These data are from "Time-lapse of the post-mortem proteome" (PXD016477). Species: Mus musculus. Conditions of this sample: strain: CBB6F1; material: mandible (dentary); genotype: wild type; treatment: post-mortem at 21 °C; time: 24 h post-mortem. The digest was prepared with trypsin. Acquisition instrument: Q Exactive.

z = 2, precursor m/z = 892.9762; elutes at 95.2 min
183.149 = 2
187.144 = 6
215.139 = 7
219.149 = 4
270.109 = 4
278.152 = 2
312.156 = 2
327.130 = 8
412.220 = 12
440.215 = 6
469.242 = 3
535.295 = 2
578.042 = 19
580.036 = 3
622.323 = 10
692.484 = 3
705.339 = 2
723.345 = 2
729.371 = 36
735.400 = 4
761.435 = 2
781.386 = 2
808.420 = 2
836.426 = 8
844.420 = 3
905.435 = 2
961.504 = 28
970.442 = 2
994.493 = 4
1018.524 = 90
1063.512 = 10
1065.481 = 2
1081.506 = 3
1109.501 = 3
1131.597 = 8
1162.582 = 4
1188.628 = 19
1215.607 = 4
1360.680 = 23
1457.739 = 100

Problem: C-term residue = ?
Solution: Lysine, K.

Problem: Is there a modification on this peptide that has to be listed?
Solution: No, there is none to report.

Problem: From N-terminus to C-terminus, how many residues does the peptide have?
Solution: It contains 18 residues.

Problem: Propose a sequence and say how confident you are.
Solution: TLIPGDGIGPEISASVMK (0.99)

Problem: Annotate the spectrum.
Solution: 278.152 y2 +MK | 535.295 y5 +ASV | 622.323 y6 +S | 735.400 y7 +I | 961.504 y9 +PE | 1018.524 y10 +G | 1131.597 y11 +I | 1188.628 y12 +G | 1360.680 y14 +GD | 1457.739 y15 +P | 729.371 y15^2 | 215.139 b2 +TL | 187.144 a2 | 270.109 int PGD | 327.130 int PGDG | 440.215 int PGDGI

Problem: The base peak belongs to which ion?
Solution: The peak at m/z 1457.739 comes from y15, that is, the last 15 residues (PGDGIGPEISASVMK), charge 1+.

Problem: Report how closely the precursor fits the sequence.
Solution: The theoretical value, m/z 892.9768, yields a relative error of -0.6 ppm.

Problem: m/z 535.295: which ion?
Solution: Assignment for m/z 535.295: y5, i.e. the last 5 residues (ASVMK), charge 1+.